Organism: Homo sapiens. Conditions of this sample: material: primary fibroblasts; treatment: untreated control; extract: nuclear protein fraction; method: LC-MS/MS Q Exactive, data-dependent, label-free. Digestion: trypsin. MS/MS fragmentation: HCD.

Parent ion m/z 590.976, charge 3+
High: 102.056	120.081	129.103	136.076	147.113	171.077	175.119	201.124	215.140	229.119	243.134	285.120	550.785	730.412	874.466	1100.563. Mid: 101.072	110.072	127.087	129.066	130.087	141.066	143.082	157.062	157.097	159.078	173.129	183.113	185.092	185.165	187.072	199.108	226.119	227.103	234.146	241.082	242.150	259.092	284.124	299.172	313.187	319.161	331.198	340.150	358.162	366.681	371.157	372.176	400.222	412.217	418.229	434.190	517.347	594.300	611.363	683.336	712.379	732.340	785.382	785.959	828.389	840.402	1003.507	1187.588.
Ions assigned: 102.056 immonium E, 129.103 y1-H2O, 130.087 y1-NH3, 147.113 y1, 157.097 y3-H2O(2+), 215.140 a2, 234.146 y2, 243.134 b2, 284.124 int(PEG), 313.187 y3-H2O, 331.198 y3, 340.150 int(EEV-H2O), 358.162 int(EEV), 371.157 int(SPEG), 372.176 b3, 400.222 y4-H2O, 418.229 y4, 550.785 y11(2+), 594.300 y12(2+), 730.412 y7, 874.466 y9, 1003.507 y10, 1100.563 y11, 1187.588 y12
Sequence: IEEVLSPEGSPSKSPSK [0.99]
Elemental formula: C76H127N19O29
Calculated monoisotopic mass: 1769.9047 Da
Share of listed intensity explained: 47%
From protein: Gamma-adducin (ADD3, Q9UEY8)
Observed mass: 1769.906 Da
Order taken from the database: I1-E2, V4-L5, G9-S10, P11-K13